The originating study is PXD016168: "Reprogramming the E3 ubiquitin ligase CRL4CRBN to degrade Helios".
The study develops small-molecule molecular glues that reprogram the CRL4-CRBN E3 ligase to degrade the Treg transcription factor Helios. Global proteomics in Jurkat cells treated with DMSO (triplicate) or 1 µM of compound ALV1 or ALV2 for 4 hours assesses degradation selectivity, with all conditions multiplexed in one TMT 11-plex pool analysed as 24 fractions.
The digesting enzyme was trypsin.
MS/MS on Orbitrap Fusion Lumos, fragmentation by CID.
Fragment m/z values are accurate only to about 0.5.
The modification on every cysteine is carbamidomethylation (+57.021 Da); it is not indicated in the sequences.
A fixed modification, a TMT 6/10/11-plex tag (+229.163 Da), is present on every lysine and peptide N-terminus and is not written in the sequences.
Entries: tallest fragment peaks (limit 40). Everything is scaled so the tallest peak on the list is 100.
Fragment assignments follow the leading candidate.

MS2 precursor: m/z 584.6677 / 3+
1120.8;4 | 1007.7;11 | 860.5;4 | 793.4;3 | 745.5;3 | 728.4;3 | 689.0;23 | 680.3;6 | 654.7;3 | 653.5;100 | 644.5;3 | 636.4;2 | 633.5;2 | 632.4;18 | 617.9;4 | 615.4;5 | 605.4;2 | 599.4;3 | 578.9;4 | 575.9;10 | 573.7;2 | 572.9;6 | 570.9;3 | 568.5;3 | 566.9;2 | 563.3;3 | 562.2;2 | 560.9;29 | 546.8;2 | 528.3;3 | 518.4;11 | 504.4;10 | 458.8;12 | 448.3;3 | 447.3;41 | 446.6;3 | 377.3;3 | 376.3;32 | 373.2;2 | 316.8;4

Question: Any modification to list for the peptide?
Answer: No, none to report.

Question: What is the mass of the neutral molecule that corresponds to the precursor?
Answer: In daltons, 1750.981, from (m/z − 1.00728) × 3.

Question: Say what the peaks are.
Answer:
m/z 376.3: y1
m/z 447.3: y2
m/z 518.4: y3
m/z 632.4: y4
m/z 316.8: y4(2+)
m/z 745.5: y5
m/z 373.2: y5(2+)
m/z 599.4: b3
m/z 860.5: b5
m/z 1007.7: b6
m/z 504.4: b6(2+)
m/z 1120.8: b7
m/z 560.9: b7(2+)
m/z 617.9: b8(2+)
m/z 653.5: b9(2+)
m/z 615.4: y4-NH3
m/z 568.5: y8-H2O(2+)
m/z 644.5: b9-H2O(2+)
m/z 689.0: b10(2+) or y10-H2O(2+)
m/z 377.3: y1 iso1
m/z 448.3: y2 iso1
m/z 633.5: y4 iso1

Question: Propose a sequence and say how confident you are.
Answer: QLQTCFINAAK
ID confidence: 0.99
Next best: nothing close

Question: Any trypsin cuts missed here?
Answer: None present.